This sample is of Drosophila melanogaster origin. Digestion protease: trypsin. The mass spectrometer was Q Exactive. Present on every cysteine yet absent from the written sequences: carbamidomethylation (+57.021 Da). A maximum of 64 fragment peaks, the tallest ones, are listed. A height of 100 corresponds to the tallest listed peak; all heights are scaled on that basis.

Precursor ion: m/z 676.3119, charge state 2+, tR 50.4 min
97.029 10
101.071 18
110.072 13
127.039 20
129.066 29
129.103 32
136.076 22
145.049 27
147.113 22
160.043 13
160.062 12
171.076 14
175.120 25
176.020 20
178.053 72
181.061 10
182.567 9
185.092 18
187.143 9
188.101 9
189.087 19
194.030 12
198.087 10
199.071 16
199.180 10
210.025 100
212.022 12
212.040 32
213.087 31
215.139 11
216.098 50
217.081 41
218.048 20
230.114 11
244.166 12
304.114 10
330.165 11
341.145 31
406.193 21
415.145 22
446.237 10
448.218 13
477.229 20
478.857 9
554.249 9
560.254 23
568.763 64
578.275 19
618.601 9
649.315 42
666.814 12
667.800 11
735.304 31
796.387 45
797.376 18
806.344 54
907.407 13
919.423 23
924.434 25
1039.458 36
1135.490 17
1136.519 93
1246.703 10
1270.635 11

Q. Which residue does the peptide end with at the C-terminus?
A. Lysine (K)

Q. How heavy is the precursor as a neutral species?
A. Neutral mass = 2 × (m/z − 1.00728) = 1350.609 Da.

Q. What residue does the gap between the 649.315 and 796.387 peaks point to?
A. With a residue mass of 147.068, phenylalanine (F) matches the gap of 147.072.

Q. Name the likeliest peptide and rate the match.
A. TNPDQFATASGDK (99%)

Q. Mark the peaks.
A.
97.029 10 n/a
101.071 18 immonium Q
110.072 13 n/a
127.039 20 n/a
129.066 29 n/a
129.103 32 y1-H2O
136.076 22 n/a
145.049 27 n/a
147.113 22 y1
160.043 13 n/a
160.062 12 n/a
171.076 14 n/a
175.120 25 n/a
176.020 20 n/a
178.053 72 n/a
181.061 10 n/a
182.567 9 n/a
185.092 18 n/a
187.143 9 n/a
188.101 9 a2
189.087 19 n/a
194.030 12 n/a
198.087 10 b2-H2O
199.071 16 b2-NH3
199.180 10 n/a
210.025 100 n/a
212.022 12 n/a
212.040 32 n/a
213.087 31 n/a
215.139 11 n/a
216.098 50 b2
217.081 41 n/a
218.048 20 n/a
230.114 11 n/a
244.166 12 n/a
304.114 10 n/a
330.165 11 n/a
341.145 31 PDQ internal
406.193 21 y4
415.145 22 n/a
446.237 10 n/a
448.218 13 QFAT internal
477.229 20 y5
478.857 9 n/a
554.249 9 n/a
560.254 23 y11-NH3^2+
568.763 64 y11^2+
578.275 19 y6
618.601 9 n/a
649.315 42 y7
666.814 12 n/a
667.800 11 precursor-NH3^2+
735.304 31 n/a
796.387 45 y8
797.376 18 n/a
806.344 54 n/a
907.407 13 y9-NH3
919.423 23 n/a
924.434 25 y9
1039.458 36 y10
1135.490 17 n/a
1136.519 93 y11
1246.703 10 n/a
1270.635 11 n/a

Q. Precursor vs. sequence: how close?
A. Expected m/z 676.3099; deviation +3.0 ppm.